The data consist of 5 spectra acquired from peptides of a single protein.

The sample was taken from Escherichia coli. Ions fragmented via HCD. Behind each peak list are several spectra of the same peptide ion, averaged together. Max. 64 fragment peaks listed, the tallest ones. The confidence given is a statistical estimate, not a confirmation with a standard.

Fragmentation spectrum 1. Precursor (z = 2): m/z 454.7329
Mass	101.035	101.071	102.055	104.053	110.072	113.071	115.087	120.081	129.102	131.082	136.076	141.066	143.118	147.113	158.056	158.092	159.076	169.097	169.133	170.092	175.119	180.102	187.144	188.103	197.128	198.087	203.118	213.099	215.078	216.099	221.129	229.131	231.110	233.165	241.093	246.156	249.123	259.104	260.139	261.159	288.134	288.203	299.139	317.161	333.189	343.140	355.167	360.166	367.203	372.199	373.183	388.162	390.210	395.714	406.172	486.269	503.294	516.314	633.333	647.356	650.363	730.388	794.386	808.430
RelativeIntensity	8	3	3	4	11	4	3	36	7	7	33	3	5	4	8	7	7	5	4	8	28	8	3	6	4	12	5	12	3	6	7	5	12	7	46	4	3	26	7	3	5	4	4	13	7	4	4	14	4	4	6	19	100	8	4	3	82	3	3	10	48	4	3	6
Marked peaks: {"b1": 101.035, "immonium F": 120.081, "int GT-CO": 131.082, "int GT-H2O": 141.066, "b2": 158.056, "y1-NH3": 158.092, "int GT": 159.076, "y1": 175.119, "int GSA-H2O": 198.087, "int GSA": 216.099, "int TF-CO": 221.129, "y2-NH3": 229.131, "a3": 231.110, "int FL-CO": 233.165, "b3-H2O": 241.093, "y2": 246.156, "int TF": 249.123, "b3": 259.104, "int FL": 261.159, "y3": 333.189, "y7-H2O^2+": 367.203, "y4-H2O": 372.199, "y4-NH3": 373.183, "b4-H2O": 388.162, "y4": 390.210, "y8-H2O^2+": 395.714, "b4": 406.172, "y5-NH3": 486.269, "y5": 503.294, "y6-NH3": 633.333, "y6": 650.363, "y8": 808.430}
Assignment: (+43.01)-GGTFLGSAR
Estimated confidence: 99%

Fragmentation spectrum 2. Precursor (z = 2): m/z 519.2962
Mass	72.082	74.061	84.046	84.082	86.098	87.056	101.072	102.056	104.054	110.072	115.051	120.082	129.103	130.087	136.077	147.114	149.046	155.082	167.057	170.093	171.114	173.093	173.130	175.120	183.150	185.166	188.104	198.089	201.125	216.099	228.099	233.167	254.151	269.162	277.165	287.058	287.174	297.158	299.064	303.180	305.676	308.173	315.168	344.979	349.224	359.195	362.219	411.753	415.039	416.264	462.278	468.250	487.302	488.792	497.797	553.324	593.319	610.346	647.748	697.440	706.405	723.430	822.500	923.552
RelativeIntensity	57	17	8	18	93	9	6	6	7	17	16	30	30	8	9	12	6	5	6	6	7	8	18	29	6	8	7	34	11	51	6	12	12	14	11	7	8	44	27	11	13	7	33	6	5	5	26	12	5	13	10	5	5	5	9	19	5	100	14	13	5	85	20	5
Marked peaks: {"immonium V": 72.082, "immonium T": 74.061, "immonium Q-NH3": 84.046, "immonium L/I": 86.098, "a1": 87.056, "immonium Q": 101.072, "immonium H": 110.072, "b1": 115.051, "int LG": 171.114, "int TV-CO": 173.130, "y1": 175.120, "a2": 188.104, "b2-H2O": 198.089, "int TV": 201.125, "b2": 216.099, "y4^2+": 277.165, "a3": 287.174, "b3-H2O": 297.158, "y2": 303.180, "y5^2+": 305.676, "int LGH": 308.173, "b3": 315.168, "y6^2+": 362.219, "y7^2+": 411.753, "y3": 416.264, "y8^2+": 462.278, "y4": 553.324, "y5-NH3": 593.319, "y5": 610.346, "y6-NH3": 706.405, "y6": 723.430, "y7": 822.500, "y8": 923.552}
Assignment: (+43.01)-ATVLGHIQR
Estimated confidence: 99%

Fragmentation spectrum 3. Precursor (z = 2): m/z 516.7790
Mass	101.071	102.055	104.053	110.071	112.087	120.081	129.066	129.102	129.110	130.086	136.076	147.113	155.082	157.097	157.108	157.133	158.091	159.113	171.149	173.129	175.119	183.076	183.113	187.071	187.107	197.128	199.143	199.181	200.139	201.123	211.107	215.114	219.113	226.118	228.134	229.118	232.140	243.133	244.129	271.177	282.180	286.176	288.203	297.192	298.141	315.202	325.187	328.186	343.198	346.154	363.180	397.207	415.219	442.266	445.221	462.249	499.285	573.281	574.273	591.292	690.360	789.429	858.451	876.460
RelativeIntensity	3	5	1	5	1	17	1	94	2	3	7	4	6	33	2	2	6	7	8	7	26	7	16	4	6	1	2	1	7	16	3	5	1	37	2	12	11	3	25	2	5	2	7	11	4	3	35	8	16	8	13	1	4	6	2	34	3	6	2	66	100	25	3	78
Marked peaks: {"immonium E": 102.055, "immonium M": 104.053, "immonium R-NH3": 112.087, "a1": 129.102, "immonium R": 129.110, "b1": 157.097, "y1-H2O": 157.108, "y1-NH3": 158.091, "int SV-CO": 159.113, "int VV-CO": 171.149, "y1": 175.119, "int SV": 187.107, "int VV": 199.143, "int VE-CO": 201.123, "int VE-H2O": 211.107, "y2-NH3": 215.114, "b2-H2O": 226.118, "int VE": 229.118, "y2": 232.140, "b2": 244.129, "int SVV": 286.176, "a3": 315.202, "b3-H2O": 325.187, "int VVE": 328.186, "b3": 343.198, "y3-NH3": 346.154, "y3": 363.180, "int SVVE": 415.219, "b4": 442.266, "y4-NH3": 445.221, "y4": 462.249, "y5-H2O": 573.281, "y5": 591.292, "y6": 690.360, "y7": 789.429, "y8": 876.460}
Assignment: (+43.01)-ISVVEVMGR
Estimated confidence: 99%

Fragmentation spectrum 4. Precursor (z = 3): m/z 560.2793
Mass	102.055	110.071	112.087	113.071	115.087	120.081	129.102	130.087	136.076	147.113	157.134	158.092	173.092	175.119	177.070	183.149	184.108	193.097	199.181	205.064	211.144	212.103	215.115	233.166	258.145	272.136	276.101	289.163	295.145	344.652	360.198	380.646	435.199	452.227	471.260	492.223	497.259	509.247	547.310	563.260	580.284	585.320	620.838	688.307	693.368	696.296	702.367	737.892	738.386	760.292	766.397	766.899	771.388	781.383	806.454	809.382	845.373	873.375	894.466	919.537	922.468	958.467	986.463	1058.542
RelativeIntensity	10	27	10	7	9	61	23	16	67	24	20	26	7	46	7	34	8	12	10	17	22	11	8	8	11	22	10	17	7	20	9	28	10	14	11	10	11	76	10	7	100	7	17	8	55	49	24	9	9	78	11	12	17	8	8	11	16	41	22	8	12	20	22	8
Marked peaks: {"immonium R-NH3": 112.087, "immonium Y": 136.076, "y1-NH3": 158.092, "y1": 175.119, "a2": 177.070, "b2": 205.064, "b3-CH4SO": 212.103, "y2-NH3": 215.115, "y3-NH3": 272.136, "b3": 276.101, "y3": 289.163, "y4-NH3": 435.199, "y4": 452.227, "y5-NH3": 492.223, "y5": 509.247, "y6-NH3": 563.260, "y6": 580.284, "y11^2+": 585.320, "y12^2+": 620.838, "y7": 693.368, "b7-CH4SO": 696.296, "y13^2+": 702.367, "y14^2+": 737.892, "y14^2+ iso1": 738.386, "b7": 760.292, "y15^2+": 766.397, "y15^2+ iso1": 766.899, "y8": 806.454, "b8-CH4SO": 809.382, "a8": 845.373, "b8": 873.375, "y9": 919.537, "b9-CH4SO": 922.468, "a9": 958.467, "b9": 986.463}
Assignment: M(+15.99)GAYAIDLLLAGYGGR with a sodium ion in place of a proton (+21.982 Da) (unlocalised)
Estimated confidence: 99%

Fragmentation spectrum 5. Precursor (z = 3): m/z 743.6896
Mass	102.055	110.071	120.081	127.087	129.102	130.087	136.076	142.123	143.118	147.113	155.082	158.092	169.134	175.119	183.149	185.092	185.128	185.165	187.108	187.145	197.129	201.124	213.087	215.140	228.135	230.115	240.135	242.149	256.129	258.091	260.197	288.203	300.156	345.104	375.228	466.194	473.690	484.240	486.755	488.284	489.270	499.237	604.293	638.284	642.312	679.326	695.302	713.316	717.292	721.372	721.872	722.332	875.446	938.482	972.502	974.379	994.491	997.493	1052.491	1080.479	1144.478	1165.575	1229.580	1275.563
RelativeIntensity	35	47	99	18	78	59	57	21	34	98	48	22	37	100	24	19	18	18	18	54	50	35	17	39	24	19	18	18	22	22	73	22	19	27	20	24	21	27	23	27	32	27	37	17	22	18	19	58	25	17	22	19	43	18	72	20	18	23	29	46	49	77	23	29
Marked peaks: {"immonium F": 120.081, "y1-H2O": 129.102, "y1-NH3": 130.087, "y1": 147.113, "a2": 187.145, "b2-H2O": 197.129, "b2": 215.140, "int PGT": 256.129, "y2": 260.197, "int DND": 345.104, "y3": 375.228, "int PGTID": 484.240, "y9^2+": 486.755, "y4": 489.270, "y5": 604.293, "b6": 717.292, "y8": 875.446, "y9": 972.502, "b8": 974.379, "b10-CH4SO": 1080.479, "b10": 1144.478}
Assignment: LTEM(+15.99)GFPC(+57.02)IGLPGTIDNDIK and a sodium ion in place of a proton (+21.982 Da), position not fixed by the fragments
Estimated confidence: 99%

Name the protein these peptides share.
ATP-dependent 6-phosphofructokinase isozyme 1 (pfkA, P0A796).

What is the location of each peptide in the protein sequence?
GGTFLGSAR (65-73), LTEMGFPCIGLPGTIDNDIK (113-132), ISVVEVMGR (164-172), ATVLGHIQR (245-253), MGAYAIDLLLAGYGGR (268-283).

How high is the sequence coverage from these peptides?
The covered part amounts to 63 of 320 residues (20%).